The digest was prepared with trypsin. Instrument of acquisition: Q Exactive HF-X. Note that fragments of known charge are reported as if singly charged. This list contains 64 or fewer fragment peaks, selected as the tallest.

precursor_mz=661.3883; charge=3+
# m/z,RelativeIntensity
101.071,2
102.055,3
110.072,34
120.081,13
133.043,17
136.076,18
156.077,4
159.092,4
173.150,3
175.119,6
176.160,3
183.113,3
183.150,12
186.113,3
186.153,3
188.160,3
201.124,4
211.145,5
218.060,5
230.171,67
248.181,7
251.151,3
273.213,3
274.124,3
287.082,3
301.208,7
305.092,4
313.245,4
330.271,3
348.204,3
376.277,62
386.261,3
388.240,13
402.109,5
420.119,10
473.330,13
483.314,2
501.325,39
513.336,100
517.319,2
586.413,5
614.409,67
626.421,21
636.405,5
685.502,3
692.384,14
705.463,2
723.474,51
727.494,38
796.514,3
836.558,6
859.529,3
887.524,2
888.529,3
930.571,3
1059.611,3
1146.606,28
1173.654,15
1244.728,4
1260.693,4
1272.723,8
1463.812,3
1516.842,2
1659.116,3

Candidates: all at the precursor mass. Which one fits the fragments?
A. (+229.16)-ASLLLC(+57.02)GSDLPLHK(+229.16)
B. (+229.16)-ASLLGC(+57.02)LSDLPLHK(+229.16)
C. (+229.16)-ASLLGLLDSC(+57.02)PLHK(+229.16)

The answer is A, (+229.16)-ASLLLC(+57.02)GSDLPLHK(+229.16). b and y ions matched in the spectrum: 12 for A, 10 for B and 8 for C.

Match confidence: 0.99
Fragment annotation:
110.072	H immonium
133.043	C(cam) immonium
183.113	internal SL-H2O
183.150	internal LP-CO
201.124	internal SL
211.145	internal LP
218.060	internal C(+57.02)G
230.171	cleaved tag
251.151	internal LH
273.213	a1
274.124	internal LC(+57.02)
287.082	internal C(+57.02)GS-H2O
301.208	b1
305.092	internal C(+57.02)GS
348.204	internal PLH
376.277	y1
388.240	b2
420.119	internal C(+57.02)GSD
473.330	a3
483.314	b3-H2O
501.325	b3
513.336	y2
586.413	a4
614.409	b4
626.421	y3
705.463	y4-H2O
723.474	y4
727.494	b5
836.558	y5
859.529	a6
887.524	b6
1146.606	b9